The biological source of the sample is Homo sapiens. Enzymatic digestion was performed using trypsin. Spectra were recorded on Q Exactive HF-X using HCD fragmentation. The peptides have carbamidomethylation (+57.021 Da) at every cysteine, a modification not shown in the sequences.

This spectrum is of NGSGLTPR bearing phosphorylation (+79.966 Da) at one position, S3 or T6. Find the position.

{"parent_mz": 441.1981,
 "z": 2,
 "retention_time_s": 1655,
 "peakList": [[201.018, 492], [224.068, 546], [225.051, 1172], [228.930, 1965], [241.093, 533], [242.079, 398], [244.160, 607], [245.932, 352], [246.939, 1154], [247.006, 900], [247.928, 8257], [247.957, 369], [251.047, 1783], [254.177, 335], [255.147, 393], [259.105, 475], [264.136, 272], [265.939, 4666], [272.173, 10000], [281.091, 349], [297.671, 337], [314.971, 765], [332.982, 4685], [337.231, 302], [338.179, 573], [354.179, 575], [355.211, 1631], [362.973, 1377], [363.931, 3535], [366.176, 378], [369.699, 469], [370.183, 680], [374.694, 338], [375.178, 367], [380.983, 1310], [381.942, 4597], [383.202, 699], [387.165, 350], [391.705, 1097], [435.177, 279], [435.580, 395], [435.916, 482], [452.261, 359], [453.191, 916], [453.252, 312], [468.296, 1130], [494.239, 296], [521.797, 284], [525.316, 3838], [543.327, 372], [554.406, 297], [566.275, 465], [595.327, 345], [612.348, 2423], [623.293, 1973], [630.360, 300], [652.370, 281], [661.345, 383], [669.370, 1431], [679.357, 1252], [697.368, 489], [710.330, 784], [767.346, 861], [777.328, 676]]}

So it is T6: NGSGLT(ph)PR. With the modification on T6 there is a fit to b3 at 259.105, y3 at 453.191 and y5 at 623.293; with it on S3 there is not.

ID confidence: 99%
Assigned peaks: 241.093: b3-H2O; 242.079: b3-NH3; 255.147: y2-NH3; 259.105: b3; 272.173: y2; 355.211: y3-H3PO4; 375.178: y7-H2O++; 435.177: y3-H2O; 453.191: y3; 468.296: y4-H3PO4; 525.316: y5-H3PO4; 566.275: y4; 612.348: y6-H3PO4; 623.293: y5; 669.370: y7-H3PO4; 710.330: y6; 767.346: y7